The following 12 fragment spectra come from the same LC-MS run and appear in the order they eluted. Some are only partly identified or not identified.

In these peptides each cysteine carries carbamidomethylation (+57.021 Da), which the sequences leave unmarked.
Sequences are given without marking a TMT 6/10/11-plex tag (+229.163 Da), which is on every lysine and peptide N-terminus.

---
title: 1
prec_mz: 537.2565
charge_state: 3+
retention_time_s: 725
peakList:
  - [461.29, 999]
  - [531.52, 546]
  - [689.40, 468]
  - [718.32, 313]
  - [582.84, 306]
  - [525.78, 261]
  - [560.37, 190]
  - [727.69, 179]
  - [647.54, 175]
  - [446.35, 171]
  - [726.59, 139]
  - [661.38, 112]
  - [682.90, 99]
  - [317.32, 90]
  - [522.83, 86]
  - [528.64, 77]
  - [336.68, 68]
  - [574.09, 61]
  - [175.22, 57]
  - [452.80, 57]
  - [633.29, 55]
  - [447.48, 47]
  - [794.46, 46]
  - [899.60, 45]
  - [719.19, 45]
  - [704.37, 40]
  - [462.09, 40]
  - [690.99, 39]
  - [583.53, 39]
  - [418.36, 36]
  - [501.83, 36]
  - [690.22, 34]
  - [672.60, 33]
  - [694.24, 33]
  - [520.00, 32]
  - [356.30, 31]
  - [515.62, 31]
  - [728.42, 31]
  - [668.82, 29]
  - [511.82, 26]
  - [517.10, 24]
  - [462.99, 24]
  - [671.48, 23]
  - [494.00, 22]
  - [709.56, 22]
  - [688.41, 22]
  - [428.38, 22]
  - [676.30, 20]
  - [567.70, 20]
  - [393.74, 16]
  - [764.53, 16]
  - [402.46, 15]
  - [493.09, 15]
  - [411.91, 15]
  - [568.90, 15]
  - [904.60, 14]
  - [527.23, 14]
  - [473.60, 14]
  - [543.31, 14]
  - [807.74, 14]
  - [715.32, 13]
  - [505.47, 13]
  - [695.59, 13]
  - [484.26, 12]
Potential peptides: unidentified

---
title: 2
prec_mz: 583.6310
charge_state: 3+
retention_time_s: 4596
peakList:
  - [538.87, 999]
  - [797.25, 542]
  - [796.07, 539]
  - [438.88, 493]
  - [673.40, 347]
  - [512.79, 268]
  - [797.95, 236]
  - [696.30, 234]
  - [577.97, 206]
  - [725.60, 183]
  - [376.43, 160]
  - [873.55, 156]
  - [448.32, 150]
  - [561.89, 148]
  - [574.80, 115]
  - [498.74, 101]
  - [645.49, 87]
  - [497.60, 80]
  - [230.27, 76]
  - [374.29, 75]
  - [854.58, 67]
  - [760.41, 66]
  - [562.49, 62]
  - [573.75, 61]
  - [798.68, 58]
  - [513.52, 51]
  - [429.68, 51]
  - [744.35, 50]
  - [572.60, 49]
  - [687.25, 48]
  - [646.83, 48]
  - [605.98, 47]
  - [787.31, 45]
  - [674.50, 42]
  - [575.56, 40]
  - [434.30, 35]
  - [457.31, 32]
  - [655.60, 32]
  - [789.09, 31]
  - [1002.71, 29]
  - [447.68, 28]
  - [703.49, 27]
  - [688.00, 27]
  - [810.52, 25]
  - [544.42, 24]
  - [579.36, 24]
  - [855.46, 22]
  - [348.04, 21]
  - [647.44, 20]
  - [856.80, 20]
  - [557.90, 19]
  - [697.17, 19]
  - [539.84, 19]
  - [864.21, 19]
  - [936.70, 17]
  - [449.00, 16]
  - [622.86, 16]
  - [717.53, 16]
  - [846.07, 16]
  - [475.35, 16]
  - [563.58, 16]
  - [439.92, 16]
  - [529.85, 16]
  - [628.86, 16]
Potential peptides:
* NISEAEEWYK and a sodium ion in place of a proton (+21.982 Da), position not fixed by the fragments, probability 0.90
Peak annotations: 376.43 = y1 +K; 725.60 = y3 +WY; 438.88 = y4(2+) +E[+21.9819]; 538.87 = y6(2+) +AE; 646.83 = y8(2+) +SE; 703.49 = y9(2+) +I; 457.31 = b2 +NI; 544.42 = b3 +S; 673.40 = b4 +E; 744.35 = b5 +A; 873.55 = b6 +E; 512.79 = b7(2+) +E[+21.9819]; 605.98 = b8(2+) +W; 645.49 = a4; 577.97 = p-18(3+); 674.50 = b4 13C

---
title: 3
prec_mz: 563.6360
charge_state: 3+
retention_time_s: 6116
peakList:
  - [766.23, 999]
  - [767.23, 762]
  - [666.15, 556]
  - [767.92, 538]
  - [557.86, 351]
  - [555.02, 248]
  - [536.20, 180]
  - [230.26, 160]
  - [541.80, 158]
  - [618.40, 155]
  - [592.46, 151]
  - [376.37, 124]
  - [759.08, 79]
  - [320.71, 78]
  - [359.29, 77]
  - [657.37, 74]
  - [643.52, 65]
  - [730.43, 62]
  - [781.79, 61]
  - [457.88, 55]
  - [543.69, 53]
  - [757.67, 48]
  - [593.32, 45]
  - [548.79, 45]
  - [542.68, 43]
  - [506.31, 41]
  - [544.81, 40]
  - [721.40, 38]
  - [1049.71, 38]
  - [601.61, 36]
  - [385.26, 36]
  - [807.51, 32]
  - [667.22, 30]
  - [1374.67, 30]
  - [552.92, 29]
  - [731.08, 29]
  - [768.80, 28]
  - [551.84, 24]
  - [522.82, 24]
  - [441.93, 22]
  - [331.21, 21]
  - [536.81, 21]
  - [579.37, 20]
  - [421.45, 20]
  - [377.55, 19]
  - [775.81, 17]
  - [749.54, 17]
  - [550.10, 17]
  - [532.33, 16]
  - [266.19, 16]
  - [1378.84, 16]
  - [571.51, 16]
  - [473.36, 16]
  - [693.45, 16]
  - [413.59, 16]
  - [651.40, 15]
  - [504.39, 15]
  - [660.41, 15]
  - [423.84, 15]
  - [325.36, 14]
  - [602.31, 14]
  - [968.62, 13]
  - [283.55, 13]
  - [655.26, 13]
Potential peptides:
* EFPGFLENQK with a sodium ion in place of a proton (+21.982 Da) (unlocalised), probability 0.90
Peak annotations: 376.37 = y1 +K; 618.40 = y3 +NQ; 385.26 = y4(2+) +E[+21.9819]; 441.93 = y5(2+) +L; 592.46 = y8(2+) +PGF; 666.15 = y9(2+) +F; 506.31 = b2 +EF; 807.51 = b5 +PGF; 536.20 = b7(2+) +LE[+21.9819]; 331.21 = a1; 557.86 = p-18(3+); 377.55 = y1 13C

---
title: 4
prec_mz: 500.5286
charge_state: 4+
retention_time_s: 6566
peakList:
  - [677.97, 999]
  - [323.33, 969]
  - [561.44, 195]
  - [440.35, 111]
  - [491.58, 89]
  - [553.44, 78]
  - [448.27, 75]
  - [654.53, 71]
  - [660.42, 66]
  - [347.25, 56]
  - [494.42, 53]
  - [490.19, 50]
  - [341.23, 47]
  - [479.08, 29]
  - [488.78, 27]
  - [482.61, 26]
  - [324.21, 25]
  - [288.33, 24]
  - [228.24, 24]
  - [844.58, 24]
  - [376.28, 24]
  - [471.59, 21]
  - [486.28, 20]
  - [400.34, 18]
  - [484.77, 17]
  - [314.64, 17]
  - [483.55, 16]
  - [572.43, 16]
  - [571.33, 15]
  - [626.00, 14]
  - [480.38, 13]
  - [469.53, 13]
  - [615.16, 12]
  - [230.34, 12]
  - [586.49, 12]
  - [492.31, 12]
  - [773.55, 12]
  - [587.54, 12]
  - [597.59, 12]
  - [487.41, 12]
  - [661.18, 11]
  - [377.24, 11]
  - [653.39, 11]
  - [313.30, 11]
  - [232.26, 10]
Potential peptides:
* LFPPSADYPDLRK and a sodium ion in place of a proton (+21.982 Da), position not fixed by the fragments, probability 0.90
Peak annotations: 376.28 = y1 +K; 323.33 = y3(2+) +LR; 677.97 = b10(2+)

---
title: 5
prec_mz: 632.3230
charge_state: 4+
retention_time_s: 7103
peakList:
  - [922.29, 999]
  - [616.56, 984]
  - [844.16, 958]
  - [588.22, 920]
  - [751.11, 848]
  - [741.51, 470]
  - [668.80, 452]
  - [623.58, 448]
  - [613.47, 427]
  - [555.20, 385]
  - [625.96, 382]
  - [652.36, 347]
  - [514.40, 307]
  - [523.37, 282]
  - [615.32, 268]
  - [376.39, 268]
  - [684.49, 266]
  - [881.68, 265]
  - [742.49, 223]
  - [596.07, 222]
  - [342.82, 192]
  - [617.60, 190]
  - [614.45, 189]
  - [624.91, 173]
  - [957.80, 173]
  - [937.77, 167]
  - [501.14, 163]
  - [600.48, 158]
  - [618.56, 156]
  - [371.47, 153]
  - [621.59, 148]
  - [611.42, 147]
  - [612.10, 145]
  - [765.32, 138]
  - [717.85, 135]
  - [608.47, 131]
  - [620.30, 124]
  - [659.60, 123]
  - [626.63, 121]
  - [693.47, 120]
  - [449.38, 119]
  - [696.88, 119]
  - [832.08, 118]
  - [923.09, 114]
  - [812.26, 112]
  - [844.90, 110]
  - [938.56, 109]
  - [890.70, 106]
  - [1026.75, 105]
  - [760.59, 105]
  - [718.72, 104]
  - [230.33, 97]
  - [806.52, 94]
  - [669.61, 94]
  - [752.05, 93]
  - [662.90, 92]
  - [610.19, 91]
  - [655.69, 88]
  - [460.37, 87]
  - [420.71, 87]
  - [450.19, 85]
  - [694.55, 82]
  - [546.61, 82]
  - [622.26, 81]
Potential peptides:
* AVNVAGVGEPGEVTDVIEM[+15.9949]K with a calcium ion in place of two protons (+37.947 Da) (unlocalised), probability 0.90
Peak annotations: 376.39 = y1 +K; 523.37 = y2 +M[+15.9949]; 652.36 = y3 +E; 751.11 = y11(2+); 844.16 = y13(2+) +GE; 922.29 = y15(2+) +GV; 957.80 = y16(2+) +A; 514.40 = b3 +AVN; 613.47 = b4 +V; 684.49 = b5 +A; 741.51 = b6 +G; 1026.75 = b9 +VGE; 832.08 = b15(2+); 881.68 = b16(2+) +V; 614.45 = b4 13C; 742.49 = b6 13C

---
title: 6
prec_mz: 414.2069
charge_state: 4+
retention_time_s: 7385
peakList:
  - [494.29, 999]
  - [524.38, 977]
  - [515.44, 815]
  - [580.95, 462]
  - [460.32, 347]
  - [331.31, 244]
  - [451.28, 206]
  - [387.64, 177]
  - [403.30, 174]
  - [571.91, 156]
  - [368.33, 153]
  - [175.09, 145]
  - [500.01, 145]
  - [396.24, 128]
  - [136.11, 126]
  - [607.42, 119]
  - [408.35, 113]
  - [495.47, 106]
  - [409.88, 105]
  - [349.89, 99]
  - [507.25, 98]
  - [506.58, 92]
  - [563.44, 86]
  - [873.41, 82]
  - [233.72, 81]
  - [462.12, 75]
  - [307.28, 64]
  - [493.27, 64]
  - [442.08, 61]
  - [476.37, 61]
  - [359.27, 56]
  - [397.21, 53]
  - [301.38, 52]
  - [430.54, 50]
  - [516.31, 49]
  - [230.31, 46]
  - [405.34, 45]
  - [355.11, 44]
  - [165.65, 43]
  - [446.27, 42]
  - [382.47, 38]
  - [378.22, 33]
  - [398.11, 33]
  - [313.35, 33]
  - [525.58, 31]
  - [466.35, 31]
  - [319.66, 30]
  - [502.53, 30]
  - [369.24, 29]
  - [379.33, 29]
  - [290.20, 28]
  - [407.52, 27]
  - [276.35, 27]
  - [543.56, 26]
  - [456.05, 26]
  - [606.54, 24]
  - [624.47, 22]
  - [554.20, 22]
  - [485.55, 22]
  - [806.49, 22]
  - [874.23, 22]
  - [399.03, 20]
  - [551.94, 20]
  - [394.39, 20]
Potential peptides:
* TYLQALPYFDR and a calcium ion in place of two protons (+37.947 Da), position not fixed by the fragments, probability 0.90
Peak annotations: 175.09 = y1 +R; 368.33 = y5(2+); 524.38 = y8(2+) +QAL; 580.95 = y9(2+) +L; 331.31 = b1 +T; 494.29 = b2 +Y; 607.42 = b3 +L; 806.49 = b5 +QA; 515.44 = y8-18(2+); 571.91 = y9-18(2+); 476.37 = b2-18; 500.01 = b7-18(2+); 466.35 = a2; 451.28 = b6-18(2+) or y7-18(2+); 460.32 = y7(2+) or b6(2+); 409.88 = p-18(4+); 136.11 = Imm-Y; 495.47 = b2 13C

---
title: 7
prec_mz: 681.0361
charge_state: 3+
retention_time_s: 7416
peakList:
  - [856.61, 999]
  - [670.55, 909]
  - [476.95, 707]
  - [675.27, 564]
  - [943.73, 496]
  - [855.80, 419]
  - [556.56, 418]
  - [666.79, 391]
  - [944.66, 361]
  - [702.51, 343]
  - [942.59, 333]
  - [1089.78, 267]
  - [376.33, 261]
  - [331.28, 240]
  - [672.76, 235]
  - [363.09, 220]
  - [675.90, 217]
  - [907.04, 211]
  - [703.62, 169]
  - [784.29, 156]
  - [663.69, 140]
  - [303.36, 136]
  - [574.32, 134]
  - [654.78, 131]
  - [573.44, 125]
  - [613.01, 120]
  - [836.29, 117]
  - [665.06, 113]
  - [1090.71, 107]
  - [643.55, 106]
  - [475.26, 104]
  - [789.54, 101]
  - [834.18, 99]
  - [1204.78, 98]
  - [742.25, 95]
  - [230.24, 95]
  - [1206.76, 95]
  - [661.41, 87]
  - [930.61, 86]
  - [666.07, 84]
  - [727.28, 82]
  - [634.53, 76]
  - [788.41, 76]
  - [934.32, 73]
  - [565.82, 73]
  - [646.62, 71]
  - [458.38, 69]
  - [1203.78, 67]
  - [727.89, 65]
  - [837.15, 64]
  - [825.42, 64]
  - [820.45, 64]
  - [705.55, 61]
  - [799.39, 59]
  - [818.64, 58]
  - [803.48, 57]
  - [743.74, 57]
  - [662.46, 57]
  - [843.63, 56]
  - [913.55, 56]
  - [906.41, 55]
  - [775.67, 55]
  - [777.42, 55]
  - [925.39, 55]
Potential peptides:
* TPQISMSDIDLNVK and a sodium ion in place of a proton (+21.982 Da), position not fixed by the fragments, probability 0.90
Peak annotations: 376.33 = y1 +K; 475.26 = y2 +V; 702.51 = y4 +LN; 476.95 = y6(2+) +ID[+21.9819]; 643.55 = y9(2+) +MSD; 743.74 = y11(2+) +IS; 855.80 = y13(2+) +PQ; 331.28 = b1 +T; 556.56 = b3 +PQ; 670.55 = b10(2+); 727.28 = b11(2+) +L; 784.29 = b12(2+) +N; 458.38 = y2-17; 634.53 = y9-18(2+); 661.41 = b10-18(2+); 303.36 = a1; 675.27 = p-18(3+); 703.62 = y4 13C

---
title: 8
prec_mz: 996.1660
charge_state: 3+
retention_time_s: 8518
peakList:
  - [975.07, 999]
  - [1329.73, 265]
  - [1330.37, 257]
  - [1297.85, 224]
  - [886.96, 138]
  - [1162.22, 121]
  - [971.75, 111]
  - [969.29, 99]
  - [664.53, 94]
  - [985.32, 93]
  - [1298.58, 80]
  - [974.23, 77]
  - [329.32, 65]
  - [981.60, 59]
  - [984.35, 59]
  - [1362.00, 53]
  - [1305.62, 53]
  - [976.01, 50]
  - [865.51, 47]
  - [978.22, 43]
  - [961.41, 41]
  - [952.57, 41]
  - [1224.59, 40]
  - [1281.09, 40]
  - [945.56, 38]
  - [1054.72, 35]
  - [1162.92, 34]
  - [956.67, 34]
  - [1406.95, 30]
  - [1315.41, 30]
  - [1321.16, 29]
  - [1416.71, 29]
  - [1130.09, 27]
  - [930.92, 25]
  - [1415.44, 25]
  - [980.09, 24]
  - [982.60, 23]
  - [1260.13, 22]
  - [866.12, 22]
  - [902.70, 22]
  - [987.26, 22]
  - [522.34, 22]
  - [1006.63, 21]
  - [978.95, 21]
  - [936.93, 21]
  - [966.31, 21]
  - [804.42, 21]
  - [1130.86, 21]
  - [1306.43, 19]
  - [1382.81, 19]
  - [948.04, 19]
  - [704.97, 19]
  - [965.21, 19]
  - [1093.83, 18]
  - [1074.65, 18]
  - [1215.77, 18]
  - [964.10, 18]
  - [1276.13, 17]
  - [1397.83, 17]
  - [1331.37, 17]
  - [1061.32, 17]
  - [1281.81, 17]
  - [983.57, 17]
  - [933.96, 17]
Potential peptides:
* VPPETIDSVIVGNVM[+15.9949]QSSSDAAYLAR with a sodium ion in place of a proton (+21.982 Da) (unlocalised), probability 0.40
Peak annotations: 522.34 = y4; 664.53 = y6 +AA; 975.07 = y9 +SSD[+21.9819]; 804.42 = y15(2+); 1329.73 = y25(2+); 329.32 = b1 +V; 981.60 = b7; 1006.63 = b17(2+); 1162.22 = b20(2+) +SSD[+21.9819]; 1406.95 = b25(2+); 976.01 = y9 13C; 982.60 = b7 13C

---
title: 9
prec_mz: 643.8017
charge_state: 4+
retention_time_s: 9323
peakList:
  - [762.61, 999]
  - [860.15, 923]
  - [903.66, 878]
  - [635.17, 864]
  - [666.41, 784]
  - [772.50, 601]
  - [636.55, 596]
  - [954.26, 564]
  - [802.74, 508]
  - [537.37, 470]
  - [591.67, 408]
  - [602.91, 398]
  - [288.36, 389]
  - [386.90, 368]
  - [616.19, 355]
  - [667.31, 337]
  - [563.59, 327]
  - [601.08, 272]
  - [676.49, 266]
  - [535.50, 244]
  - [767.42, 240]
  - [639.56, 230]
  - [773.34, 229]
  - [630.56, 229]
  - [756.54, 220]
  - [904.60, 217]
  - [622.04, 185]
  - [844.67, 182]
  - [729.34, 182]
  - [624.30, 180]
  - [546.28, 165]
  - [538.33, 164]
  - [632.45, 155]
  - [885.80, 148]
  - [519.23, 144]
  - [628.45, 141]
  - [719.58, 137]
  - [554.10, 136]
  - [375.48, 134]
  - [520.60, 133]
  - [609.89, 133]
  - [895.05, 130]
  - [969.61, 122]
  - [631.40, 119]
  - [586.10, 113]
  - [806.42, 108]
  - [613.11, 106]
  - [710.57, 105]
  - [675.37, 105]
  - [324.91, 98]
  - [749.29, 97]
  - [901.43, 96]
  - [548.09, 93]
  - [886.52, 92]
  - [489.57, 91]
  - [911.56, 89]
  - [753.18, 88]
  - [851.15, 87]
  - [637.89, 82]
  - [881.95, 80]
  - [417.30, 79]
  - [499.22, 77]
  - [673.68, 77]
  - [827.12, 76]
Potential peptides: unassigned

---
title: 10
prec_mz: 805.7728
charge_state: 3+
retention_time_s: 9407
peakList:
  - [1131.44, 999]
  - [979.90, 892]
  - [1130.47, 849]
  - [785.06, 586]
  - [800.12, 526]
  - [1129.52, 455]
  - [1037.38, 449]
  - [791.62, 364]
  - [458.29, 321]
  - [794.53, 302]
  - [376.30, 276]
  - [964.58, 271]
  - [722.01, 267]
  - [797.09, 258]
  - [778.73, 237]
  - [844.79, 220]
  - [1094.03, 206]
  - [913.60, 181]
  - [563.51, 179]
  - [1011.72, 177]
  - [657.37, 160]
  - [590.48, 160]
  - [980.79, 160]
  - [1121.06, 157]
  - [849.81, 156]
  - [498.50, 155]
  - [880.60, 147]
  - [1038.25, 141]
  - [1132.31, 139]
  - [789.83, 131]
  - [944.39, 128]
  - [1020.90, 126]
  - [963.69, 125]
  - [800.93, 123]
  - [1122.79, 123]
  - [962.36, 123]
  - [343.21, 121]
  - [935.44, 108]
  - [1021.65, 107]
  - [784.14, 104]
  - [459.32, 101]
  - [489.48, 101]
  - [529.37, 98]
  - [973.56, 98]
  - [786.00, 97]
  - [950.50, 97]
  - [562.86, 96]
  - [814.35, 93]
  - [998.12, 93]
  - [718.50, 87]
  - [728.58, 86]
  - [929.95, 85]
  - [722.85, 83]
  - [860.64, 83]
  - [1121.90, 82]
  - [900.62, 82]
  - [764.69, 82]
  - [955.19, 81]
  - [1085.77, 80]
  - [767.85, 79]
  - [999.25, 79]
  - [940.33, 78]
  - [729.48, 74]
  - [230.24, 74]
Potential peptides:
* LDAQASFLSEELAAQTIK + a sodium ion in place of a proton (+21.982 Da) (site open), probability 0.90
Peak annotations: 376.30 = y1 +K; 489.48 = y2 +I; 590.48 = y3 +T; 718.50 = y4 +Q; 860.64 = y6 +AA; 973.56 = y7 +L; 844.79 = y13(2+); 979.90 = y16(2+) +AQA; 1037.38 = y17(2+) +D; 343.21 = b1 +L; 458.29 = b2 +D; 529.37 = b3 +A; 728.58 = b5 +QA; 962.36 = b7 +SF; 722.01 = b11(2+); 778.73 = b12(2+) +L; 849.81 = b14(2+) +AA; 913.60 = b15(2+) +Q; 1020.90 = b17(2+) +TI; 1085.77 = y8-17; 955.19 = b16-18(2+); 1011.72 = b17-18(2+); 657.37 = b4 or b10(2+); 944.39 = y15(2+) or b7-18; 800.12 = p-18(3+); 459.32 = b2 13C

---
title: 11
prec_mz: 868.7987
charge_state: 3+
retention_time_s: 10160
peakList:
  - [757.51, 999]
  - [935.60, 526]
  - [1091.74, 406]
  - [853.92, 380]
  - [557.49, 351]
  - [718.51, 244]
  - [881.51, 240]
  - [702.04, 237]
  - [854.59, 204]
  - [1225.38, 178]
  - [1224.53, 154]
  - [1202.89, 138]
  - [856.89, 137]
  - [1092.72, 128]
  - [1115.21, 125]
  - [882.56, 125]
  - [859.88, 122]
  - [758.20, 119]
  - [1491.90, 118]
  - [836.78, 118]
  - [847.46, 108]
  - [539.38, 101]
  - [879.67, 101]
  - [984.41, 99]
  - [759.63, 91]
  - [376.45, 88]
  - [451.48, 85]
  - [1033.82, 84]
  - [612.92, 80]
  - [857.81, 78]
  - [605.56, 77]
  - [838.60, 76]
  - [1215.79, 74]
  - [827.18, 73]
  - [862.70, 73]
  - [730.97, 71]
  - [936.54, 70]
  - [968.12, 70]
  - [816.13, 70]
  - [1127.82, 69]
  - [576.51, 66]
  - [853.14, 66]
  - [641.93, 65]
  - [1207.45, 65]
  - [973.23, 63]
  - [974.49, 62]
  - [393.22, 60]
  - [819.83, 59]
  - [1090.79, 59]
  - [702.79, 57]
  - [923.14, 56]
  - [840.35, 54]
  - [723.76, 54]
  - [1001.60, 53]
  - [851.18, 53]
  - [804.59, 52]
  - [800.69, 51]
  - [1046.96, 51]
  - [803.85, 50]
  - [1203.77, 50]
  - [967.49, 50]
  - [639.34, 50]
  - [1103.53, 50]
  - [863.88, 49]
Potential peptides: unidentified

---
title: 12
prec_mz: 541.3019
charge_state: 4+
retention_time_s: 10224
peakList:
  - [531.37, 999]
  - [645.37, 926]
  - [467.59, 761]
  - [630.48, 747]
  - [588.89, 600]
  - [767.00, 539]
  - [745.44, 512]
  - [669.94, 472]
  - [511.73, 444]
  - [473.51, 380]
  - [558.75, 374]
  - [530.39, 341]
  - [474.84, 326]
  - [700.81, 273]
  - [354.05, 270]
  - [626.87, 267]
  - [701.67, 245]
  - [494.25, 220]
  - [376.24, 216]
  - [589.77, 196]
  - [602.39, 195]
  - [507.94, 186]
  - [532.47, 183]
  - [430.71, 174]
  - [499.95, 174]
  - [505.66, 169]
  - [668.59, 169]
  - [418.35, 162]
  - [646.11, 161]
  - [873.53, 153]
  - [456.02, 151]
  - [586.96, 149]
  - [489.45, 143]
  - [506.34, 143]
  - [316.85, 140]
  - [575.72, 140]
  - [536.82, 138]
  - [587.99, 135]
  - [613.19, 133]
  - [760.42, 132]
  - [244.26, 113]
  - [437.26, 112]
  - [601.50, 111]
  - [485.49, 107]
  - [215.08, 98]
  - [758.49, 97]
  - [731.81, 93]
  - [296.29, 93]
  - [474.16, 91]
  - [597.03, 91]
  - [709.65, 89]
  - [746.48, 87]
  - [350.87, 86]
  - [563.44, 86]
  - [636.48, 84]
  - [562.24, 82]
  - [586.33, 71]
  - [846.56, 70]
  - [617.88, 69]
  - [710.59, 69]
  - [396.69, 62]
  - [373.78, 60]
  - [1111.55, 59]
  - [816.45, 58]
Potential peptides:
* MGLVDQLVEPLGPGIK, carrying a calcium ion in place of two protons (+37.947 Da) at an undetermined site, probability 0.90
Peak annotations: 376.24 = y1 +K; 489.45 = y2 +I; 350.87 = y5(2+) +GPG; 456.02 = y7(2+) +PL; 588.89 = y9(2+) +VE[+37.9469]; 645.37 = y10(2+) +L; 709.65 = y11(2+) +Q; 767.00 = y12(2+) +D; 816.45 = y13(2+) +V; 418.35 = b2 +MG; 531.37 = b3 +L; 630.48 = b4 +V; 745.44 = b5 +D; 873.53 = b6 +Q; 626.87 = b9(2+) +LVE[+37.9469]; 760.42 = b12(2+) +PLG; 617.88 = b9-18(2+); 602.39 = a4; 536.82 = p-18(4+); 532.47 = b3 13C; 746.48 = b5 13C

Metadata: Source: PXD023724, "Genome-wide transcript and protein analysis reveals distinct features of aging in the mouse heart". Species of origin: Mus musculus. Cross-sectional aging study of hearts from genetically diverse Diversity Outbred mice at 6, 12 and 18 months of age, combining transcriptome and TMT proteome data to find age-related changes and genetic loci modulating them. Ten mice of mixed age and sex were labelled per TMT 10-plex batch, and each batch was fractionated. Whole hearts lysed in SDS buffer, reduced/alkylated, methanol/chloroform precipitated, Lys-C/trypsin digested, TMT 10-plex labelled, basic reversed-phase fractionated into 24 fractions, LC-MS/MS on Orbitrap Fusion. The digestion used trypsin. Instrument used: Orbitrap Fusion. Fragmentation used: CID. Low-resolution MS/MS; allow 0.5 m/z on fragment masses.